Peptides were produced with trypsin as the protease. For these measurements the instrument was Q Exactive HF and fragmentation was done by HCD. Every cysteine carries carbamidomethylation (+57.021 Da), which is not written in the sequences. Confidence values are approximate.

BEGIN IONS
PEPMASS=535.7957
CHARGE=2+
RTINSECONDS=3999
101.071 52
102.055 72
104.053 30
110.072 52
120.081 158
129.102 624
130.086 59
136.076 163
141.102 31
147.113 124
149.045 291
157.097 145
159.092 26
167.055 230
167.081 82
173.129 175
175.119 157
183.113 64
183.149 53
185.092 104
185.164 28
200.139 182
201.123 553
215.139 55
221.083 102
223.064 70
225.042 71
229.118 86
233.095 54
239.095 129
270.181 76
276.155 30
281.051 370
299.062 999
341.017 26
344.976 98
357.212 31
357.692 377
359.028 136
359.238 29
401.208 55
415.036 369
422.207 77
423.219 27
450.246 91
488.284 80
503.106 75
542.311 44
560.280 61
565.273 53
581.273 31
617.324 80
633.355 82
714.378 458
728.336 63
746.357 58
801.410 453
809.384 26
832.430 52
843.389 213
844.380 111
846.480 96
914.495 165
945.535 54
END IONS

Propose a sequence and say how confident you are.
GVISPEEAIR
Confidence in the match: confident, 99%

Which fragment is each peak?
m/z 175.12: y1
m/z 359.24: y3
m/z 488.28: y4
m/z 617.32: y5
m/z 714.38: y6
m/z 357.69: y6 2+
m/z 801.41: y7
m/z 401.21: y7 2+
m/z 914.50: y8
m/z 157.10: b2
m/z 270.18: b3
m/z 357.21: b4
m/z 129.10: a2
m/z 102.06: E immonium

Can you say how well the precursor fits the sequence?
Against the calculated m/z of 535.7957, the error is +0.1 ppm.

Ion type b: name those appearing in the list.
b2, b3 and b4.

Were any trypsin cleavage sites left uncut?
Missed sites: 0.